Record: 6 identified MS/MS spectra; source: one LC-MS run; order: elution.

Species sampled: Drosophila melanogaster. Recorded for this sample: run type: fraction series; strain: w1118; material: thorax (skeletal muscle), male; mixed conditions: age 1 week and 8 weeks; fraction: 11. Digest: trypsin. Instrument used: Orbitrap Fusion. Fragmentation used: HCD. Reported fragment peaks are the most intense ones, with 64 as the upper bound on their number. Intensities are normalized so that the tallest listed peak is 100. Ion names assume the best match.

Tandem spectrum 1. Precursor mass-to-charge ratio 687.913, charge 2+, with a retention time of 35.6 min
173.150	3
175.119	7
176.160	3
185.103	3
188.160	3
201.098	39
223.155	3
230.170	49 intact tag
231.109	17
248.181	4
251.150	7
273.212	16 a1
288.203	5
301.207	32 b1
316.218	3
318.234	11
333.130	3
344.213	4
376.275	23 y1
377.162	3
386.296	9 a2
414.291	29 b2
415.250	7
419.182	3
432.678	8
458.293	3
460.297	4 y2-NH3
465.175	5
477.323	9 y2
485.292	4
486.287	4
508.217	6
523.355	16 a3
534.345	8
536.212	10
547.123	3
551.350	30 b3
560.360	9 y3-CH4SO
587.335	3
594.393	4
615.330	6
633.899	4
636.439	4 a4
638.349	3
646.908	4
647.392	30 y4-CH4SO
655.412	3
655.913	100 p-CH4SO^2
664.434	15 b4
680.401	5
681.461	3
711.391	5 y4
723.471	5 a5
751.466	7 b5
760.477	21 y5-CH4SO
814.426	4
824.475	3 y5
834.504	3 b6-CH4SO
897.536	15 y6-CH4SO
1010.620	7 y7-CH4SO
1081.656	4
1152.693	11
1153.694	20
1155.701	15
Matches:
1) (+229.16)-ALHLSM(+15.99)TK(+229.16) - firm
Mods: a TMT 6/10/11-plex tag on the N-terminus, oxidation on M6 and a TMT 6/10/11-plex tag on K8
Elemental formula: C55[13C]8H109N13[15N]2O16S

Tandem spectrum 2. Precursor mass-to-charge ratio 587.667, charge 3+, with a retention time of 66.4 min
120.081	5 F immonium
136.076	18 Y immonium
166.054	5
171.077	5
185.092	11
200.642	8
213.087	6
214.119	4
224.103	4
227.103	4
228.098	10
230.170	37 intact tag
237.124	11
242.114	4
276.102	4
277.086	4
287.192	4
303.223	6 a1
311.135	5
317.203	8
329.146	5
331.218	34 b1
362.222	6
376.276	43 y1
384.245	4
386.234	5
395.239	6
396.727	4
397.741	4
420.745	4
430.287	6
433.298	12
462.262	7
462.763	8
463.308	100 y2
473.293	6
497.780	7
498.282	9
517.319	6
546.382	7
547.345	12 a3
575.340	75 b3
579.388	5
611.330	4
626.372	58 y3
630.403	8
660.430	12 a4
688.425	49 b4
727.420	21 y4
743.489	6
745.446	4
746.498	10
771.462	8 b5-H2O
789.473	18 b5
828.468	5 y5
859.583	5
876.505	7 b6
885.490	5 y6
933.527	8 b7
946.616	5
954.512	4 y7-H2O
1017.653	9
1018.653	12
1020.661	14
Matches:
1) (+229.16)-TPFLTSGTTYSK(+229.16) - firm
Mods: a TMT 6/10/11-plex tag on the N-terminus and a TMT 6/10/11-plex tag on K12
Elemental formula: C75[13C]8H131N15[15N]2O24
Source protein: acetyl-CoA C-acyltransferase (Mtpbeta, O77466)
Taxon: Drosophila melanogaster
Likely interfering peptide: (+229.16)-SISLIGK(+229.16) (2+, m/z 588.39): b2 (430.287) | y2 (433.298) | b3 (517.319) | y3 (546.382) | b4 (630.403) | b5 (743.489) | y5 (746.498) | y6 (859.583)

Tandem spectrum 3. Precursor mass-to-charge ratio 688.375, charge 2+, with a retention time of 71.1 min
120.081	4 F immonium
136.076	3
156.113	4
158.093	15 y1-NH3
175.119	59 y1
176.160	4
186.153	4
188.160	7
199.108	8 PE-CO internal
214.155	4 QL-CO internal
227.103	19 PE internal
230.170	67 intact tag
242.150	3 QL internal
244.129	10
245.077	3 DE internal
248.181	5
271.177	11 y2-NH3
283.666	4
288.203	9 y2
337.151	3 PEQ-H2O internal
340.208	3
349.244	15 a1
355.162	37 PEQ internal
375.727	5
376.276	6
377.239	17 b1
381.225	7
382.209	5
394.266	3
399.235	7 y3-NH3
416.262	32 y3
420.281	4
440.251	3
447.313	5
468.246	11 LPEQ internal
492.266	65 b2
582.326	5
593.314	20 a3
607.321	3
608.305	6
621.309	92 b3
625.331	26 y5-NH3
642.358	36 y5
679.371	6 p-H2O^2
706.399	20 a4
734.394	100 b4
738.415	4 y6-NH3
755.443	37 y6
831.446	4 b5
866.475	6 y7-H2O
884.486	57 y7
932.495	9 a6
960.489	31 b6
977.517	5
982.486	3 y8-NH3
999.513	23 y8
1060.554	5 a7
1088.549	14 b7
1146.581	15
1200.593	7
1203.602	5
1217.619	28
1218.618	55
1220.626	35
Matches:
1) (+229.16)-FDELPEQLR - firm
Mods: a TMT 6/10/11-plex tag on the N-terminus
Elemental formula: C59[13C]4H99N14[15N]O19
Source protein: GH01974p (Nepl15, Q95U74)
Taxon: Drosophila melanogaster

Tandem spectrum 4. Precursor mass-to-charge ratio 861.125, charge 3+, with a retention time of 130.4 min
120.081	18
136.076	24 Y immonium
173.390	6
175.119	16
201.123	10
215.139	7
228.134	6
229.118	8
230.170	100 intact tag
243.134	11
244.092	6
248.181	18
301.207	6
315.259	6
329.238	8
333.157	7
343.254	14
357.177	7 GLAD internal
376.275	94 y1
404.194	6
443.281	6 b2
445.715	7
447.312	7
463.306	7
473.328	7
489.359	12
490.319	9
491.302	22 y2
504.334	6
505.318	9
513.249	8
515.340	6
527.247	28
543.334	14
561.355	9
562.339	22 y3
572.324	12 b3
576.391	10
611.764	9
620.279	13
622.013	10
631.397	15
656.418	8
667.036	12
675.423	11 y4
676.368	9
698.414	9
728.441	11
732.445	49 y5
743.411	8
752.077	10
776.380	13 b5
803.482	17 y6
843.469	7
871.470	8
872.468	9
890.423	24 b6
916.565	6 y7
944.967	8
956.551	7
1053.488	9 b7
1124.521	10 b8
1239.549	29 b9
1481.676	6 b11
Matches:
1) (+229.16)-NVEGM(+15.99)NYADIEIALAGLADK(+229.16) - firm
Mods: a TMT 6/10/11-plex tag on the N-terminus, oxidation on M5 and a TMT 6/10/11-plex tag on K20
Elemental formula: C107[13C]8H187N25[15N]2O37S
Source protein: Dihydrolipoyllysine-residue succinyltransferase component of 2-oxoglutarate dehydrogenase complex, mitochondrial (Dlst, Q9VGQ1)
Taxon: Drosophila melanogaster

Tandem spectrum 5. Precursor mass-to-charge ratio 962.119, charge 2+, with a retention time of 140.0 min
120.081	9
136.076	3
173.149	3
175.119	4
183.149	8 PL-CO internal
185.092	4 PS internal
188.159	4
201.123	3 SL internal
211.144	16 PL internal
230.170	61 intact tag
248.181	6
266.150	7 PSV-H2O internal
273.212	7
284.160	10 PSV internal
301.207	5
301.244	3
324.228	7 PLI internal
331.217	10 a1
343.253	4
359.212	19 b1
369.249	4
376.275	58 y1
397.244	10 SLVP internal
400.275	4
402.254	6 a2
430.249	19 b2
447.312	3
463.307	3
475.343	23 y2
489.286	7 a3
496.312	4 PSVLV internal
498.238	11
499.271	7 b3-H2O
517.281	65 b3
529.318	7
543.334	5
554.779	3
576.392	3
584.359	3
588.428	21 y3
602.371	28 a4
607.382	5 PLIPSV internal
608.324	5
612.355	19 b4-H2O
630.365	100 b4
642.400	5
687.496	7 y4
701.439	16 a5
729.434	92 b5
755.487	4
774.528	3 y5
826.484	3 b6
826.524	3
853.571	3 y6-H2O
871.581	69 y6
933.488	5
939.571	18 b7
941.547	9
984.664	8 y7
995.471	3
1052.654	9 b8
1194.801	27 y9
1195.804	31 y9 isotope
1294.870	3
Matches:
1) (+229.16)-EASLVPLIPSVLVK(+229.16) - firm
Mods: a TMT 6/10/11-plex tag on the N-terminus and a TMT 6/10/11-plex tag on K14
Elemental formula: C85[13C]8H161N17[15N]2O23
Source protein: LD24471p (LD24471, O77477)
Taxon: Drosophila melanogaster

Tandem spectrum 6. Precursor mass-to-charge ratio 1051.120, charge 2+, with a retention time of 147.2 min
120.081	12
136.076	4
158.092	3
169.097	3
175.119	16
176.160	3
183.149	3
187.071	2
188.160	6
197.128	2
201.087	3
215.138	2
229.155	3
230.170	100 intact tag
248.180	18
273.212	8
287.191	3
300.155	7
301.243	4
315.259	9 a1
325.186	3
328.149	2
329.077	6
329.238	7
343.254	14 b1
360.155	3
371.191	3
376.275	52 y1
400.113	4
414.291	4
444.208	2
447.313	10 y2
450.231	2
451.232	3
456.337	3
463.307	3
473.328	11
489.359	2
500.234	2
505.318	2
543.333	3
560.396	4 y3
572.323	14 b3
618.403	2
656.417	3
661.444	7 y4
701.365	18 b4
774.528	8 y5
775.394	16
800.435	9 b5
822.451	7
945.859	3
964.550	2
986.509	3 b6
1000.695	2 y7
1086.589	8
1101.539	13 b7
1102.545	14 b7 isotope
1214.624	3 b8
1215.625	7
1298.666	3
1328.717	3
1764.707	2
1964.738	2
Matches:
1) (+229.16)-INDEVWDLLLTLAK(+229.16) - firm
Mods: a TMT 6/10/11-plex tag on the N-terminus and a TMT 6/10/11-plex tag on K14
Elemental formula: C92[13C]8H163N19[15N]2O27
Source protein: Glucose-6-phosphate isomerase (Pgi, P52029)
Taxon: Drosophila melanogaster